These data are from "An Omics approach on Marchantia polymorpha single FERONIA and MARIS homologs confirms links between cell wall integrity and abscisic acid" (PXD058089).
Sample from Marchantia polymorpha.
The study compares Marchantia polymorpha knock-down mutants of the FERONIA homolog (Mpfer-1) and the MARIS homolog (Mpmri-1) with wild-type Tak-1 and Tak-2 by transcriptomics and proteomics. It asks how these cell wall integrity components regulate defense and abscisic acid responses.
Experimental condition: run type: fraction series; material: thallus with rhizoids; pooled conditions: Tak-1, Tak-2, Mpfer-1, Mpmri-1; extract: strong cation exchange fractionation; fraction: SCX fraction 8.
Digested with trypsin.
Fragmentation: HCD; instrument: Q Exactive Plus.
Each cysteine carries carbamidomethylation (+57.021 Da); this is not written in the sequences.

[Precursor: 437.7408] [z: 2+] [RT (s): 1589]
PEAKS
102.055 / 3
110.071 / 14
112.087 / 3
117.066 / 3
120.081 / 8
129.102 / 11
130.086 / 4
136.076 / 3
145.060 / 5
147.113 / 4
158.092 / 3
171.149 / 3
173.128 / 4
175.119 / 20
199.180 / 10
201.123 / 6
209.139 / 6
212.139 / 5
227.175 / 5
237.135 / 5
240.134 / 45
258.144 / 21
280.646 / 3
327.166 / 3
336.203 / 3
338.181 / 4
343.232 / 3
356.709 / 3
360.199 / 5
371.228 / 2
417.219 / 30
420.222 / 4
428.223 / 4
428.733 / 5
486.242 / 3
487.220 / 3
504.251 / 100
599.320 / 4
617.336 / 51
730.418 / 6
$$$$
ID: GSLLSGGQR
Chance of being right: 99%
Modified residues: none
Formula: C35H63N13O13
Precursor mass error: +0.2 ppm
Backbone bonds with an ion: 6 of 8
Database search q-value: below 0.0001
Ions assigned:
112.087,imm(R-NH3)
117.066,a2
145.060,b2
158.092,y1-NH3
173.128,int(SL-CO)
175.119,y1
199.180,int(LL-CO)
201.123,int(SL)
227.175,int(LL)
240.134,b3-H2O
258.144,b3
343.232,a4
356.709,y7-H2O^2
360.199,y3
371.228,b4
417.219,y4
428.733,precursor-H2O^2
486.242,y5-H2O
487.220,y5-NH3
504.251,y5
599.320,y6-H2O
617.336,y6
730.418,y7